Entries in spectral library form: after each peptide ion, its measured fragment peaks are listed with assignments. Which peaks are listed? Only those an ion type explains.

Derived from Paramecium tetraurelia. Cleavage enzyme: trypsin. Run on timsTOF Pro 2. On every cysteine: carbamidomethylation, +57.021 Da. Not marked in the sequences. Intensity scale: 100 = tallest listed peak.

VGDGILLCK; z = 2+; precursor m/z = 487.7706
72.081	100% = Imm-V
84.081	14% = Imm-K-17
86.097	46% = Imm-L/I
129.102	17% = a2
147.112	8% = y1
157.096	18% = b2
199.180	9% = int(IL-28)
227.174	4% = int(IL)
272.122	3% = b3
286.139	3% = int(DGI)
307.142	35% = y2
343.160	3% = int(GDGI)
420.224	17% = y3
533.309	24% = y4
646.395	3% = y5
703.413	14% = y6
818.434	12% = y7
857.444	3% = y8-18
875.461	50% = y8
P(correct): 99%

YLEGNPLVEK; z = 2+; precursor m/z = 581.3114
84.081	5% = Imm-K-17
86.097	46% = Imm-L/I
87.056	3% = Imm-N
102.055	4% = Imm-E
129.102	13% = y1-18
130.086	2% = y1-17
136.075	100% = Imm-Y
147.112	10% = y1
243.132	3% = int(LE)
249.159	92% = a2
258.143	5% = y2-18
276.153	3% = y2
277.153	16% = b2
375.223	5% = y3
567.354	4% = y5-18
585.358	31% = y5
756.423	47% = y7
867.457	6% = y8-18
885.461	70% = y8
P(correct): 99%

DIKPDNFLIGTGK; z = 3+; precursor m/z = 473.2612
120.080	100% = Imm-F
129.102	38% = y1-18
130.085	5% = y1-17
147.112	10% = y1
201.122	25% = a2
204.133	22% = y2
305.180	11% = y3
327.129	4% = int(PDN)
344.189	17% = y4-18
362.200	63% = y4
457.275	6% = y5-18
475.285	69% = y5
588.368	35% = y6
666.300	6% = b6-17
683.328	46% = b6
830.397	33% = b7
P(correct): 99%